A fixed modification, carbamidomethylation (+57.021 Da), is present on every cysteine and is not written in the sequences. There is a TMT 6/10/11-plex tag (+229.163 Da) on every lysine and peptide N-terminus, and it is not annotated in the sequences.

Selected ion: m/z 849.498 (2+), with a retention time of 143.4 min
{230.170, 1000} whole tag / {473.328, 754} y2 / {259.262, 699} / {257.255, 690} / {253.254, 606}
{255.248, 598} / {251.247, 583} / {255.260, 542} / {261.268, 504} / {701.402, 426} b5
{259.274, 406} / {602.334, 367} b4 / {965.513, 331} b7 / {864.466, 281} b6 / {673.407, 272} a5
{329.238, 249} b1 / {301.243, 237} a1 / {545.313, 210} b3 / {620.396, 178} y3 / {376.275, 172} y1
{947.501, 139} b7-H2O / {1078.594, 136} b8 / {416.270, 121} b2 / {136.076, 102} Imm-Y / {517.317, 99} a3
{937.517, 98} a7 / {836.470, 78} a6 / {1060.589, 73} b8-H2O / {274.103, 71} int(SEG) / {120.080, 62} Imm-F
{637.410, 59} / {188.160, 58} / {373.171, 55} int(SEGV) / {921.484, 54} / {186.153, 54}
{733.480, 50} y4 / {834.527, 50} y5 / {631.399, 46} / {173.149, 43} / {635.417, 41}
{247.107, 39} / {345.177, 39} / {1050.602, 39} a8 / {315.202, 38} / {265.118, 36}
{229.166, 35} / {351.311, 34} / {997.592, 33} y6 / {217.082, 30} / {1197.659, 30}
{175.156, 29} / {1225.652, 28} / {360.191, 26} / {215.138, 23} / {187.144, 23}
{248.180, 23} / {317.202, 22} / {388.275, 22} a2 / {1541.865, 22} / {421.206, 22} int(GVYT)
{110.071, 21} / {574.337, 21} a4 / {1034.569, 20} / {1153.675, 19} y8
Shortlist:
* VSEGVYTLFPK, confident, 99%
PTMs: only the fixed ones
Chemical formula: C75[13C]8H130N14[15N]2O21
Share of listed intensity explained: 51%
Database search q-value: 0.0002
Source protein: Uncharacterized protein (MGAL_10B015329, A0A8B6FEK6)
Precursor neutral mass: 1696.981 Da

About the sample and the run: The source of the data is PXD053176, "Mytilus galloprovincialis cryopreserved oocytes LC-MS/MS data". This one is from Mytilus galloprovincialis. Proteins were proteolysed with trypsin. Data were collected on LTQ Orbitrap Elite.